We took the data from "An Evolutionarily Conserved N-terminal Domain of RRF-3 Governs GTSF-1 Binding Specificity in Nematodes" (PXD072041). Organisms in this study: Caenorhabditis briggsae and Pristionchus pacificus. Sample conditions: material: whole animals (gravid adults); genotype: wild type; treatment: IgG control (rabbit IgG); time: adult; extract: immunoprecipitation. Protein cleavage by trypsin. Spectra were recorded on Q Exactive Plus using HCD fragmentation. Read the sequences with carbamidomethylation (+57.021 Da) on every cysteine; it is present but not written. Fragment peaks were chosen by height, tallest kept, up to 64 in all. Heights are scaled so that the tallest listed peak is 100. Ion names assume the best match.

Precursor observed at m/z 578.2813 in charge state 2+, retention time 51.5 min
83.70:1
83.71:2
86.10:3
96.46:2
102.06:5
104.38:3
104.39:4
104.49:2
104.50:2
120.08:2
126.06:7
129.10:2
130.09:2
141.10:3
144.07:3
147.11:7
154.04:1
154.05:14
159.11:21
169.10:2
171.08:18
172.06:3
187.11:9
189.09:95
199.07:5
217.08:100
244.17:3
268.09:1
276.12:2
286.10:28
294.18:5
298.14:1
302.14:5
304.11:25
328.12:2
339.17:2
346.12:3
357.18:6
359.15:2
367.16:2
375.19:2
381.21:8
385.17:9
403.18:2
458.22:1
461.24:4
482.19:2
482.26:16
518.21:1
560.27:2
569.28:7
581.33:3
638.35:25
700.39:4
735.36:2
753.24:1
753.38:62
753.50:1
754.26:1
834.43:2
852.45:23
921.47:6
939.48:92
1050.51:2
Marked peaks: 102.06 imm(E); 120.08 imm(F); 129.10 y1-H2O; 130.09 y1-NH3; 147.11 y1; 159.11 int(SV-CO); 169.10 int(SV-H2O); 187.11 int(SV); 189.09 a2; 199.07 b2-H2O; 217.08 b2; 276.12 a3; 286.10 b3-H2O; 294.18 y2; 302.14 int(SVD); 304.11 b3; 359.15 int(SVDG); 375.19 a4; 381.21 y3; 385.17 b4-H2O; 403.18 b4; 461.24 y9-H2O++; 482.26 y4; 518.21 b5; 569.28 precursor-H2O++; 581.33 y5; 638.35 y6; 735.36 y7-H2O; 753.38 y7; 834.43 y8-H2O; 852.45 y8; 921.47 y9-H2O; 939.48 y9; 1050.51 y10-H2O
Best match: SESVDGVTSFK - high
Modifications: none | Formula: C49H78N12O20 | Explained intensity: 85% | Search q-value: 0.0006